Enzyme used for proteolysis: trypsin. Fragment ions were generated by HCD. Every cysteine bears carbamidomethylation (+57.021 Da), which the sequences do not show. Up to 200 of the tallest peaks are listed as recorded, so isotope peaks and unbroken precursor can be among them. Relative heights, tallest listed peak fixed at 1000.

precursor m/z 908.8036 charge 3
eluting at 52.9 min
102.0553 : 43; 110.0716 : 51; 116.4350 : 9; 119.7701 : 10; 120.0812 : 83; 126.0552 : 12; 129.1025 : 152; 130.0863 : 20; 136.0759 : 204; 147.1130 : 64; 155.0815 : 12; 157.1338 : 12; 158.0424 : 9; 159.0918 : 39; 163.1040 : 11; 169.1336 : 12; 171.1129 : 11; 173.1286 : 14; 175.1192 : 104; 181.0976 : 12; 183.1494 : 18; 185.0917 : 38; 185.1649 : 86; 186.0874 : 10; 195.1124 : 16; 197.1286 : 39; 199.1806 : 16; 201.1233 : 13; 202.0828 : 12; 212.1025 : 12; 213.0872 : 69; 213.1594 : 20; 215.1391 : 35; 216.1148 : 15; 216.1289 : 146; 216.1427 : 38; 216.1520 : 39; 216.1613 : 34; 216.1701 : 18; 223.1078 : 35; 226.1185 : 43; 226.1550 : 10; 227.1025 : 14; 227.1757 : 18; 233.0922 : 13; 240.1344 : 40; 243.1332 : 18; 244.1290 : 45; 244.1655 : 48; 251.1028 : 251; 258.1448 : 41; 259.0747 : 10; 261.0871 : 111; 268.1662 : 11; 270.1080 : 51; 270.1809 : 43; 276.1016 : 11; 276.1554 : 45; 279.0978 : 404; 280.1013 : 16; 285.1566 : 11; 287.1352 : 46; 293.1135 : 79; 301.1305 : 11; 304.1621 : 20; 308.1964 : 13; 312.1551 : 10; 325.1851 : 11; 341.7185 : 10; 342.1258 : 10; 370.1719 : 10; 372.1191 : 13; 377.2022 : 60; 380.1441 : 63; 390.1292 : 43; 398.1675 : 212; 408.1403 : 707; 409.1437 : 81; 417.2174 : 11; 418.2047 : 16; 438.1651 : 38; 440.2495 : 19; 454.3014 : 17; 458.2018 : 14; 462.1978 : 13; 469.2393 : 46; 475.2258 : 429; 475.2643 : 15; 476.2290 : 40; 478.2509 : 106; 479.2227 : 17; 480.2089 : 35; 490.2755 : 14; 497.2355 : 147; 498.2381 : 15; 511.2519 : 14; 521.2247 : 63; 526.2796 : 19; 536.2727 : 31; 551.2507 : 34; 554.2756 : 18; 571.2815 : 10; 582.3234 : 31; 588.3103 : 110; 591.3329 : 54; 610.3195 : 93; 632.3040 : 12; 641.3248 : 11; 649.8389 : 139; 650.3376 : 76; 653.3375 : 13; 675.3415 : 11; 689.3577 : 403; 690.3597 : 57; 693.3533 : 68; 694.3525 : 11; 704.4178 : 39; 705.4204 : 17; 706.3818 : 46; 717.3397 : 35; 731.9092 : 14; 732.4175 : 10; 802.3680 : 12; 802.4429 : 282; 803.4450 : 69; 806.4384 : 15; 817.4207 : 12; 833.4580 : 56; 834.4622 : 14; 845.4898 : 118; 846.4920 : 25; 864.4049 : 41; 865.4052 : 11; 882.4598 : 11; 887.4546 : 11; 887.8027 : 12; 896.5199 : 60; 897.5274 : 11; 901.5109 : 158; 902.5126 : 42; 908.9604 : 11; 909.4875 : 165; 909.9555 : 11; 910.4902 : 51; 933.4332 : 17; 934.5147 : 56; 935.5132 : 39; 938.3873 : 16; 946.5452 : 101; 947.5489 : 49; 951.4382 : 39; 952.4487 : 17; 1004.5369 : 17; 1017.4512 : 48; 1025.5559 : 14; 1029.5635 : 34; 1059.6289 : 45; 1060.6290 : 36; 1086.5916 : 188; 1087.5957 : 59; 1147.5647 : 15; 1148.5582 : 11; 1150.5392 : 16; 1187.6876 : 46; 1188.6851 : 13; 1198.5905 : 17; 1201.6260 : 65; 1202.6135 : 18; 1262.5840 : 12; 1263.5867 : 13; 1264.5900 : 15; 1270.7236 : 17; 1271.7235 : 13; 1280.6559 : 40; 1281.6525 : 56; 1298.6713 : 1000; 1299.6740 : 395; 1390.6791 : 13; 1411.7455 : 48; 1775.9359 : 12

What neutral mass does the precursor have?
2723.389 Da, where the mass equals 3 times (m/z − 1.00728).

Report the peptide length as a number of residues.
23 residues long.

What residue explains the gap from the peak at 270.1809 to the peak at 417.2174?
Gap of 147.0365 observed, consistent with residue mass 147.0354 for methionine (M) with oxidation.

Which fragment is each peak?
147.1130 -> y1+ | 276.1554 -> y2+ | 377.2022 -> y3+ | 478.2509 -> y4+ | 591.3329 -> y5+ | 704.4178 -> y6+ | 833.4580 -> y7+ | 946.5452 -> y8+ | 1059.6289 -> y9+ | 1187.6876 -> y10+ | 731.9092 -> y12++ | 1004.5369 -> y17++ | 213.1594 -> b2+ | 270.1809 -> b3+ | 417.2174 -> b4+ | 554.2756 -> b5+ | 717.3397 -> b6+ | 864.4049 -> b7+ | 951.4382 -> b8+ | 1147.5647 -> b10+ | 1262.5840 -> b11+ | 1390.6791 -> b12+ | 129.1025 -> y1-H2O+ | 130.0863 -> y1-NH3+ | 258.1448 -> y2-H2O+ | 1270.7236 -> y11-CH4SO+ | 490.2755 -> b5-CH4SO+ | 653.3375 -> b6-CH4SO+ | 933.4332 -> b8-H2O+ | 1198.5905 -> b11-CH4SO+ | 1280.6559 -> b22-H2O++ | 185.1649 -> a2+ | 526.2796 -> a5+ | 102.0553 -> immonium E | 110.0716 -> immonium H | 120.0812 -> immonium F | 136.0759 -> immonium Y | 705.4204 -> y6+ 13C | 732.4175 -> y12++ 13C | 834.4622 -> y7+ 13C | 865.4052 -> b7+ 13C | 947.5489 -> y8+ 13C | 952.4487 -> b8+ 13C | 1060.6290 -> y9+ 13C | 1148.5582 -> b10+ 13C | 1188.6851 -> y10+ 13C | 1263.5867 -> b11+ 13C | 1264.5900 -> b11+ 13C2 | 1271.7235 -> y11-CH4SO+ 13C

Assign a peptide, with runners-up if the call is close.
VIGM[Oxidation]HYFSPVDKM[Oxidation]QLLEIITTEK (almost certain, 99%)

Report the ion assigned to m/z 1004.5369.
Peak m/z 1004.5369 -> y17++: the last 17 residues (FSPVDKMQLLEIITTEK), charge 2+.

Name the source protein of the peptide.
Trifunctional enzyme subunit alpha, mitochondrial (HADHA, P40939, Homo sapiens), residues 494 to 516.

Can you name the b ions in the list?
b2, b3, b4, b5, b6, b7, b8, b10, b11 and b12.